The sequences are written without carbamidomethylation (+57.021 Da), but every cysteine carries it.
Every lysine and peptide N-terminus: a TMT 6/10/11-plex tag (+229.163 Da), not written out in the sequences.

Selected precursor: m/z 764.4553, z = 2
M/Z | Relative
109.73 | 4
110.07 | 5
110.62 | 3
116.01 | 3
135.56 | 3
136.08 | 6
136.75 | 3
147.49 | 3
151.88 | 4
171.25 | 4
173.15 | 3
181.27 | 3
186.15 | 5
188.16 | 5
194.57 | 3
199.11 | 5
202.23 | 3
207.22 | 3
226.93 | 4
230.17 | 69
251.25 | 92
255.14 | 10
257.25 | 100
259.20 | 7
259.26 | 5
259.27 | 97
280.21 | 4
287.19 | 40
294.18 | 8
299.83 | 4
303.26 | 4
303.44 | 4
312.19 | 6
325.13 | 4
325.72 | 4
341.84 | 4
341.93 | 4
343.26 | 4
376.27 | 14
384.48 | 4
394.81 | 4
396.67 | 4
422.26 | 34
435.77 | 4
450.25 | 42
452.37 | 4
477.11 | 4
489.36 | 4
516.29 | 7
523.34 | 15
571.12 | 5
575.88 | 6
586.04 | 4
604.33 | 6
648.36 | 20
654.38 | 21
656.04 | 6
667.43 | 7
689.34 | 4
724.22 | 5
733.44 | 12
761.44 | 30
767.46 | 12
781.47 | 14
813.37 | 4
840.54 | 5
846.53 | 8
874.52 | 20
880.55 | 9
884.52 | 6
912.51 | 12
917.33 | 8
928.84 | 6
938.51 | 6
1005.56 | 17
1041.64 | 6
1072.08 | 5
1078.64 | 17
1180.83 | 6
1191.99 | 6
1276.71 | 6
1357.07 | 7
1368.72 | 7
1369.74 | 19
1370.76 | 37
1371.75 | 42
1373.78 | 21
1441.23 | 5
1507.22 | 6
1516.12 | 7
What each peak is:
230.17,tag ion
450.25,b_2
287.19,b_1
422.26,a_2
761.44,b_5
654.38,y_3
874.52,b_6
648.36,b_4
1078.64,y_7
1005.56,b_7
523.34,y_2
376.27,y_1
767.46,y_4
733.44,a_5
880.55,y_5
846.53,a_6
294.18,int PTL-H2O
259.20,a_1
136.08,immonium Y
312.19,int PTL
Likeliest peptide: GYPTLLMFK (secure)
Modified residues: only the fixed ones | Formula: C68[13C]8H120N12[15N]2O16S | Error: +1.6 ppm | Protein: Thioredoxin domain-containing protein 5 (MGAL_10B041593, A0A8B6BT38) | Species: Mytilus galloprovincialis | Observed mass: 1526.896 Da

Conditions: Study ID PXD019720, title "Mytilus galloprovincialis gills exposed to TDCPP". Taxonomy: Mytilus galloprovincialis. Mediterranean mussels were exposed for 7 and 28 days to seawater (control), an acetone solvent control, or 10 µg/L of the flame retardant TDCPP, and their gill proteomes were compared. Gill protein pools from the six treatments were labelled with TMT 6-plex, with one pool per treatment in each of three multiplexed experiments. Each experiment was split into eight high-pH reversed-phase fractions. The sample: run type: fraction series; material: gills; mixed conditions: control, solvent control (acetone) and TDCPP 10 µg/L at 7 and 28 days; extract: high pH reversed-phase peptide fraction; fraction: fraction 8. Digestion was done with trypsin. Run on LTQ Orbitrap Elite.